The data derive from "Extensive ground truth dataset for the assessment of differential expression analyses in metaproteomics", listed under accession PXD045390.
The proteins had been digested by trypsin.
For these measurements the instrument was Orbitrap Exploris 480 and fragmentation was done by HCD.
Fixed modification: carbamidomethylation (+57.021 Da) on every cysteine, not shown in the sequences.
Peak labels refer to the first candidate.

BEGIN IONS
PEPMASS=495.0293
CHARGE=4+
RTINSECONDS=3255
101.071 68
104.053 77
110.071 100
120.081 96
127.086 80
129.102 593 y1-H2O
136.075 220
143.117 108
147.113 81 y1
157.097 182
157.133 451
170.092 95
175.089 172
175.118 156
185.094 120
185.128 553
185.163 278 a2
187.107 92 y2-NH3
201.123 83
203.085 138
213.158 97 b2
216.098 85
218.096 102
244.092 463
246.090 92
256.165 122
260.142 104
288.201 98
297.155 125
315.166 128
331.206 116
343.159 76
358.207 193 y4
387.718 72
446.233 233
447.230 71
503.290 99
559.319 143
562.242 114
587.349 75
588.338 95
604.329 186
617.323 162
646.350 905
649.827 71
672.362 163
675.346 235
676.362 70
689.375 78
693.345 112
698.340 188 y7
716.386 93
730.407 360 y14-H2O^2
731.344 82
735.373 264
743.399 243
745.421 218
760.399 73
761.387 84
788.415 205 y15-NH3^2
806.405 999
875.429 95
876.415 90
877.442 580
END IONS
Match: VITADKEPVKVVPENPGGK
Conf.: toss-up, 60%
Runners-up: none
Probable second peptide in the scan: IAAMESAGIK (2+, m/z 495.77): b2 185.128, b3 256.165, y6 604.329, b8 731.344, y7 735.373, y8 806.405, y9 877.442